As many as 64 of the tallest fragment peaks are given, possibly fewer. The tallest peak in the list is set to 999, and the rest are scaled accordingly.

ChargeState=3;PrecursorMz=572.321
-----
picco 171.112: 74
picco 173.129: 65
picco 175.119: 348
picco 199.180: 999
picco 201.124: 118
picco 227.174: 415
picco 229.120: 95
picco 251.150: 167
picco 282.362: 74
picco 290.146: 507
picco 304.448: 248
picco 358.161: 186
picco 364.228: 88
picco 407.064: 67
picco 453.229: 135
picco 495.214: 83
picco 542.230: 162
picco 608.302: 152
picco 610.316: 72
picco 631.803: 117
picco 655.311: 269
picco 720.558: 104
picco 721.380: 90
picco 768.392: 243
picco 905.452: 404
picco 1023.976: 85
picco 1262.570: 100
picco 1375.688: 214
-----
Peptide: LIILDEIHLLHDDR (0.99)
Elemental formula: C77H127N21O23 | Calculated monoisotopic mass: 1713.9414 Da | Bond coverage: 9 of 13 | Protein match: U5 small nuclear ribonucleoprotein 200 kDa helicase (SNRNP200, O75643) | Position in protein: 611-624 | Species: Homo sapiens | Measured neutral mass: 1713.941 Da | Order taken from the database: D5-I7, H11-D12
Fragment ions:
-----
picco 171.112: 74 unassigned
picco 173.129: 65 unassigned
picco 175.119: 348 y1+
picco 199.180: 999 a2+
picco 201.124: 118 unassigned
picco 227.174: 415 b2+
picco 229.120: 95 unassigned
picco 251.150: 167 internal-IH
picco 282.362: 74 unassigned
picco 290.146: 507 y2+
picco 304.448: 248 unassigned
picco 358.161: 186 internal-LDE
picco 364.228: 88 unassigned
picco 407.064: 67 unassigned
picco 453.229: 135 y7++
picco 495.214: 83 internal-DEIH
picco 542.230: 162 y4+
picco 608.302: 152 unassigned
picco 610.316: 72 unassigned
picco 631.803: 117 y10++
picco 655.311: 269 y5+
picco 720.558: 104 unassigned
picco 721.380: 90 unassigned
picco 768.392: 243 y6+
picco 905.452: 404 y7+
picco 1023.976: 85 unassigned
picco 1262.570: 100 unassigned
picco 1375.688: 214 y11+
-----

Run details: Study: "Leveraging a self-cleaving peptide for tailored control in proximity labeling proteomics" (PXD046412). The analysed material came from Homo sapiens. Sample conditions: material: cells; extract: streptavidin pull-down of biotinylated proteins. For digestion, trypsin was used. Instrument for these spectra: Q Exactive HF. Fragments with a clear isotope pattern were recalculated as singly charged ions.